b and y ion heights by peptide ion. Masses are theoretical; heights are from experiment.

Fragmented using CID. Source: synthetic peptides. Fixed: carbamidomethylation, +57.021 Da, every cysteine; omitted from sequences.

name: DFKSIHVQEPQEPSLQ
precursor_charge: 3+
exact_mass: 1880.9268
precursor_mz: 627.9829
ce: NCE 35
Mz: [260.160, 263.103, 296.160, 347.193, 364.690, 391.198, 414.224, 444.245, 478.230, 478.253, 542.775, 573.288, 591.301, 591.314, 646.318, 655.330, 701.346, 702.859, 719.852, 728.373, 746.376, 768.378, 798.399, 811.894, 827.441, 868.436, 883.957, 927.442, 955.500, 1084.542, 1154.569, 1181.595, 1438.696]
h: [21, 1, 1, 3, 1, 1, 1, 243, 2, 2, 27, 73, 6, 6, 4, 45, 1, 1, 394, 2, 9, 16, 10, 140, 5, 1000, 1, 2, 1, 3, 1, 1, 1]
annotation: ["y2", "b2", "b5++", "y3", "b6++", "b3", "b7++", "y4", "b4", "b8++", "b9++", "y5", "b10++", "b5", "y11++", "b11++", "y6", "y12++", "b12++", "b6", "y13++", "b13++", "y7", "b14++", "b7", "b15++", "y15++", "y8", "b8", "b9", "y10", "b10", "b12"]

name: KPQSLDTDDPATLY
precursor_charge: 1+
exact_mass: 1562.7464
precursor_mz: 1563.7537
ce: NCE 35
Mz: [441.246, 467.250, 554.330, 564.303, 669.357, 679.330, 770.404, 794.357, 885.431, 895.404, 1000.458, 1010.431, 1097.511, 1123.515, 1168.548, 1210.547, 1269.596, 1338.606, 1382.680, 1435.659]
h: [1, 1, 23, 16, 95, 4, 20, 2, 173, 5, 1000, 3, 5, 9, 51, 40, 74, 122, 433, 32]
annotation: ["b4", "y4", "b5", "y5", "b6", "y6", "b7", "y7", "b8", "y8", "b9", "y9", "b10", "y10", "b11", "y11", "b12", "y12", "b13", "y13"]

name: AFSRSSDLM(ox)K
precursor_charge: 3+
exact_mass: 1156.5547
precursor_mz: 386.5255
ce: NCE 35
Mz: [147.113, 204.120, 219.113, 231.627, 294.148, 305.149, 306.145, 318.659, 348.665, 376.172, 407.232, 426.716, 462.246, 470.232, 506.232, 522.259, 543.766, 549.278, 609.291, 636.310, 696.323, 751.337, 864.421]
h: [1, 1, 90, 4, 2, 5, 2, 4, 1, 9, 16, 9, 3, 1000, 2, 14, 98, 2, 2, 1, 2, 1, 1]
annotation: ["y1", "y3++", "b2", "b4++", "y2", "y5++", "b3", "b6++", "y6++", "b7++", "y3", "y7++", "b4", "y8++", "b9++", "y4", "y9++", "b5", "y5", "b6", "y6", "b7", "b8"]

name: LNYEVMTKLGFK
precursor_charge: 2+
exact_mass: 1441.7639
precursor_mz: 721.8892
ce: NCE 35
Mz: [228.134, 294.181, 347.218, 351.203, 391.198, 462.273, 464.287, 490.250, 520.240, 526.794, 546.792, 575.302, 592.382, 608.326, 619.309, 648.836, 665.347, 693.429, 750.349, 824.470, 851.397, 923.538, 979.492, 1052.581, 1092.576, 1149.597, 1215.644, 1296.666, 1329.687]
h: [144, 63, 21, 178, 146, 70, 277, 20, 130, 52, 6, 46, 185, 872, 104, 45, 456, 500, 49, 1000, 43, 776, 43, 511, 150, 63, 329, 108, 15]
annotation: ["b2", "y2", "y6++", "y3", "b3", "y8++", "y4", "b8++", "b4", "y9++", "b9++", "b10++", "y5", "y10++", "b5", "b11++", "y11++", "y6", "b6", "y7", "b7", "y8", "b8", "y9", "b9", "b10", "y10", "b11", "y11"]

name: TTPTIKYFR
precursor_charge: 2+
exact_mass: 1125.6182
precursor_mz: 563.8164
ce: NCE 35
Mz: [175.119, 203.103, 300.155, 307.176, 322.187, 363.719, 401.203, 403.226, 414.242, 462.769, 485.251, 513.293, 514.287, 613.346, 642.382, 726.430, 805.445, 827.477, 924.530, 952.514, 1025.578]
h: [12, 18, 1, 1, 5, 2, 2, 1, 2, 1000, 29, 19, 8, 42, 1, 19, 3, 17, 162, 4, 1]
annotation: ["y1", "b2", "b3", "y4++", "y2", "y5++", "b4", "b7++", "y6++", "y7++", "y3", "y8++", "b5", "y4", "b6", "y5", "b7", "y6", "y7", "b8", "y8"]

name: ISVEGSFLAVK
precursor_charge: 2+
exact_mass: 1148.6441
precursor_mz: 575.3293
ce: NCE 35
Mz: [201.123, 246.181, 289.189, 300.192, 317.218, 361.216, 429.234, 430.302, 475.271, 486.256, 518.787, 577.371, 664.403, 720.356, 721.424, 833.440, 850.467, 904.477, 949.535, 1003.546, 1036.567]
h: [158, 94, 1, 38, 117, 1, 234, 106, 652, 24, 59, 1, 155, 27, 1000, 46, 826, 52, 750, 95, 272]
annotation: ["b2", "y2", "y5++", "b3", "y3", "y7++", "b4", "y4", "y9++", "b5", "y10++", "y5", "y6", "b7", "y7", "b8", "y8", "b9", "y9", "b10", "y10"]

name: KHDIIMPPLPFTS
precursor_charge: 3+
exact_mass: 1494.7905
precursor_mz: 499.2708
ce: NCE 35
Mz: [191.098, 207.098, 247.640, 266.161, 304.182, 354.166, 369.702, 381.188, 418.228, 451.219, 466.755, 494.272, 523.297, 564.303, 571.823, 607.356, 645.357, 661.356, 684.355, 695.881, 738.397, 758.408, 835.449, 889.449, 1002.533, 1045.586, 1115.617]
h: [1, 39, 2, 4, 40, 3, 376, 8, 84, 59, 6, 3, 154, 1, 22, 53, 464, 7, 4, 1000, 216, 24, 1, 4, 1, 5, 1]
annotation: ["b3++", "y2", "b4++", "b2", "b5++", "y3", "b6++", "b3", "b7++", "y4", "b8++", "b4", "b9++", "y5", "b10++", "b5", "b11++", "y6", "y12++", "b12++", "b6", "y7", "b7", "y8", "y9", "b9", "y10"]

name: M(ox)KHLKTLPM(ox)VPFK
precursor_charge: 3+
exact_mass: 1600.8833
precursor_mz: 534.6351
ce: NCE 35
Mz: [196.121, 207.102, 276.138, 294.181, 319.173, 327.691, 367.699, 378.215, 391.234, 413.197, 424.241, 434.757, 483.284, 490.302, 526.281, 538.812, 556.801, 595.354, 606.336, 637.338, 654.376, 663.884, 728.396, 734.391, 755.423, 847.475, 868.507, 948.522, 965.560, 1076.617, 1112.595, 1189.701, 1211.664, 1308.717]
h: [2, 5, 132, 12, 7, 397, 399, 66, 103, 74, 46, 670, 23, 67, 177, 9, 30, 59, 105, 38, 214, 560, 231, 1000, 20, 107, 104, 156, 1, 24, 6, 5, 5, 1]
annotation: ["y3++", "b3++", "b2", "y2", "y5++", "b5++", "y6++", "b6++", "y3", "b3", "y7++", "b7++", "b8++", "y4", "b4", "y9++", "b9++", "y10++", "b10++", "y5", "b5", "y11++", "b12++", "y6", "b6", "y7", "b7", "y8", "b8", "y9", "b9", "y10", "b10", "b11"]

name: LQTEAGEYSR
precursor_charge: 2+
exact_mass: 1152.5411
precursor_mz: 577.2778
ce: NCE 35
Mz: [175.119, 242.150, 262.151, 343.198, 406.183, 425.214, 456.707, 472.240, 520.736, 543.277, 554.257, 600.299, 611.278, 682.315, 729.341, 811.358, 892.405, 912.406, 979.437, 1040.464]
h: [5, 294, 26, 63, 1, 87, 16, 54, 35, 67, 33, 7, 281, 224, 28, 190, 16, 1000, 11, 4]
annotation: ["y1", "b2", "y2", "b3", "y7++", "y3", "y8++", "b4", "y9++", "b5", "y4", "b6", "y5", "y6", "b7", "y7", "b8", "y8", "b9", "y9"]

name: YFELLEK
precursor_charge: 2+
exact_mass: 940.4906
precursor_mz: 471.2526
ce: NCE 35
Mz: [147.113, 251.665, 311.139, 316.187, 389.239, 389.721, 440.182, 502.324, 553.266, 631.366, 666.350, 778.435, 795.392]
h: [21, 1, 383, 1, 94, 94, 78, 196, 38, 1000, 28, 320, 42]
annotation: ["y1", "y4++", "b2", "y5++", "y3", "y6++", "b3", "y4", "b4", "y5", "b5", "y6", "b6"]

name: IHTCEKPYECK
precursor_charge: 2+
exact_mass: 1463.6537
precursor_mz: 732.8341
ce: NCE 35
Mz: [251.150, 307.143, 352.198, 433.713, 436.186, 512.229, 515.245, 557.239, 579.766, 599.249, 607.763, 641.271, 659.781, 676.292, 696.302, 769.366, 824.397, 866.419, 953.440, 1029.482, 1113.470, 1158.525, 1214.518, 1318.555]
h: [383, 251, 85, 7, 25, 38, 4, 16, 30, 86, 315, 193, 328, 556, 676, 253, 245, 15, 86, 69, 348, 455, 1000, 44]
annotation: ["b2", "y2", "b3", "b7++", "y3", "b4", "b8++", "y8++", "b9++", "y4", "y9++", "b5", "b10++", "y10++", "y5", "b6", "y6", "b7", "y7", "b8", "y8", "b9", "y9", "b10"]